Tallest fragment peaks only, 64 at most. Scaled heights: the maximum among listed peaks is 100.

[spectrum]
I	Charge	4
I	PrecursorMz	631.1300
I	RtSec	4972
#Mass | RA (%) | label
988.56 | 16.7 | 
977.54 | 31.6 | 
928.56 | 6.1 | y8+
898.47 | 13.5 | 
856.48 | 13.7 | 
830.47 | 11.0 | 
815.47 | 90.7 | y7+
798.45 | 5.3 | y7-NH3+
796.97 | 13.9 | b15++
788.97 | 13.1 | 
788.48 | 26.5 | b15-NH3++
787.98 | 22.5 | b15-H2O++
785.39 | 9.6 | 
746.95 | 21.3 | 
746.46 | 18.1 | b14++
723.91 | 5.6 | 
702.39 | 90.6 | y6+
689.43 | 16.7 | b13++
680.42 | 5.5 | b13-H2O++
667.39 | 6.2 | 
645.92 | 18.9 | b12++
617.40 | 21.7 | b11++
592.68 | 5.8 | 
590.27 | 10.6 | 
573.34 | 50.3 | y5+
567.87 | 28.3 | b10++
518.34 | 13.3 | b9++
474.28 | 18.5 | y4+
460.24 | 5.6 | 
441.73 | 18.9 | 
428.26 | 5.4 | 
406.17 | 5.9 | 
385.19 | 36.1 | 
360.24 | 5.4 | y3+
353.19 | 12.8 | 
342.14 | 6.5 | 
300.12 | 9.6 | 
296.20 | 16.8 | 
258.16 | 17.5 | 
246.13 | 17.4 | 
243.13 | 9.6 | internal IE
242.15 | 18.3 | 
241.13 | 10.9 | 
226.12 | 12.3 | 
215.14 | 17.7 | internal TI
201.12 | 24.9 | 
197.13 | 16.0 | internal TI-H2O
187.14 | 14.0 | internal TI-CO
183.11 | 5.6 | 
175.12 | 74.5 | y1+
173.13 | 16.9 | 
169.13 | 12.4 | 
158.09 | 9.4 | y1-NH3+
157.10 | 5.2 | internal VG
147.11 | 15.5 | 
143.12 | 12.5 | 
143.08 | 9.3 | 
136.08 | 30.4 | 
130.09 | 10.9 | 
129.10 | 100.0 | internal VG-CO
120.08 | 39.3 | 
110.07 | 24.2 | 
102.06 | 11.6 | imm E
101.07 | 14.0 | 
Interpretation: KIKDRLPLAVVGSNTIIEVNGKR at M+1
P(correct): 90%
Elemental formula: C111H198N34O32
Theoretical neutral mass: 2519.4911 Da
Matched intensity: 56%
Backbone bonds with an ion: 13 of 22
Source protein: Septin-7 (SEPTIN7, Q16181)
Protein's organism: Homo sapiens
Observed mass: 2520.491 Da (M+1 peak)

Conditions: The sample analysed here came from Homo sapiens. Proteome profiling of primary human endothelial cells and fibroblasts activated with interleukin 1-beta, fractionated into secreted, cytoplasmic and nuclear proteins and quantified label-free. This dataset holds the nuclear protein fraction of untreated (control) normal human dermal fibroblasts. Cells fractionated into secreted, cytoplasmic and nuclear fractions; nuclear proteins digested; data-dependent bottom-up LC-MS/MS on Q Exactive Orbitrap; MaxQuant label-free quantification. Experimental condition: material: primary fibroblasts; treatment: untreated control; extract: nuclear protein fraction; method: LC-MS/MS Q Exactive, data-dependent, label-free. Proteolytic enzyme: trypsin. Fragmented using HCD.